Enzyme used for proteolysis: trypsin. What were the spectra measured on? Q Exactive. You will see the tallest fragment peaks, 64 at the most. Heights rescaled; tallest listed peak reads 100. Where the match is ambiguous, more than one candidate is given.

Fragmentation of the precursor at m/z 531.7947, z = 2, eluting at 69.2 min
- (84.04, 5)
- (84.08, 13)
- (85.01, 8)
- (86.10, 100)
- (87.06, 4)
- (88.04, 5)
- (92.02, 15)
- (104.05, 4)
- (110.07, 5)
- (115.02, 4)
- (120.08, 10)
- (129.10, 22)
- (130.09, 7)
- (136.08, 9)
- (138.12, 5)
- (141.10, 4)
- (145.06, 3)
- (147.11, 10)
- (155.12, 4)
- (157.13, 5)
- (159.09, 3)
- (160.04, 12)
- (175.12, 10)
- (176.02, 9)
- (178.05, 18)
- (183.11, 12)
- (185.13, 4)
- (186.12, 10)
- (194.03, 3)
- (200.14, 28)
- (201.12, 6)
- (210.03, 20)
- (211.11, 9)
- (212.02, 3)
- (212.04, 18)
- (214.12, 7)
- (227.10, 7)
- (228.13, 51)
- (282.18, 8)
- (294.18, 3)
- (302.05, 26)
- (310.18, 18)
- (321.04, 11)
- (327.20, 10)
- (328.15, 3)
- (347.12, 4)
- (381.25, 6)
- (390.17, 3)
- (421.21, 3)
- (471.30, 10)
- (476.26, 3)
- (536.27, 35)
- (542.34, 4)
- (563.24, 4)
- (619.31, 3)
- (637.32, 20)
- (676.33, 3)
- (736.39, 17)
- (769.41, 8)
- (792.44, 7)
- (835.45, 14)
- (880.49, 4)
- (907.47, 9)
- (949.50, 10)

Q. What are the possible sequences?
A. INVVTPEYK (near certain)

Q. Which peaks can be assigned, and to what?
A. imm(L/I) = 86.10 | b2 = 228.13 | y4 = 536.27 | a2 = 200.14 | y1-H2O = 129.10 | y5 = 637.32 | y2 = 310.18 | y6 = 736.39 | y7 = 835.45 | imm(K-NH3) = 84.08 | internal VT-H2O = 183.11 | internal NV-CO = 186.12 | y1 = 147.11 | y8 = 949.50 | b3 = 327.20 | imm(Y) = 136.08 | b2-NH3 = 211.11 | internal NV = 214.12 | y1-NH3 = 130.09 | internal PE = 227.10 | internal VT = 201.12 | imm(E-H2O) = 84.04 | imm(N) = 87.06 | y5-H2O = 619.31 | internal TPE = 328.15 | y3-H2O = 421.21 | internal PEY = 390.17

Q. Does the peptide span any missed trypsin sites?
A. Missed cleavages: none.

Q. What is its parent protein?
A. AB hydrolase-1 domain-containing protein (Dmel\CG17097, E2QCS7), residues 697 to 705.

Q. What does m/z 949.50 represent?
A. The peak at m/z 949.50 is y8: the last 8 residues (NVVTPEYK), charge 1+.

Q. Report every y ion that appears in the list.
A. y1, y2, y4, y5, y6, y7 and y8.